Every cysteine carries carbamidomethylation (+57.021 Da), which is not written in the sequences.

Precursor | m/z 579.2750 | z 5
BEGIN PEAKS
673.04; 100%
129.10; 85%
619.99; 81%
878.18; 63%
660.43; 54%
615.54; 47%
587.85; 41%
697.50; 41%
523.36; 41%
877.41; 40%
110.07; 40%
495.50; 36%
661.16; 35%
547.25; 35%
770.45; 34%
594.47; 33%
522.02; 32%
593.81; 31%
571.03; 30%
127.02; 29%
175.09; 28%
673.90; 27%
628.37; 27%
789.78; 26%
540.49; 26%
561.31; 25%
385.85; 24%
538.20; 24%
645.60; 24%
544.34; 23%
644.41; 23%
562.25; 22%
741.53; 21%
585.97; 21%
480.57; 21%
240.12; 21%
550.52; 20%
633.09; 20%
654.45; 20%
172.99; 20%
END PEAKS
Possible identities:
* GDNLQEEQPKGSAGHGTPERQETAAER: 0.90
Formula: C116H186N40O47
Mass error: -0.3 ppm
Bonds covered: 10 of 26
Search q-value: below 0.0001
Organism: Mus musculus
Assigned peaks: 175.09 y1 | 547.25 y5 | 593.81 y10^2 | 644.41 y11^2 | 673.04 y12^2 | 741.53 y13^2 | 877.41 y17^2 | 628.37 y18^3 | 660.43 y19^3 | 172.99 b2 | 110.07 imm. H

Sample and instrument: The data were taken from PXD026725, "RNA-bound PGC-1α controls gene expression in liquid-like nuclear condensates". The biological source of the sample is Mus musculus. The digestion used trypsin. Expect fragment mass errors of up to 0.5 m/z.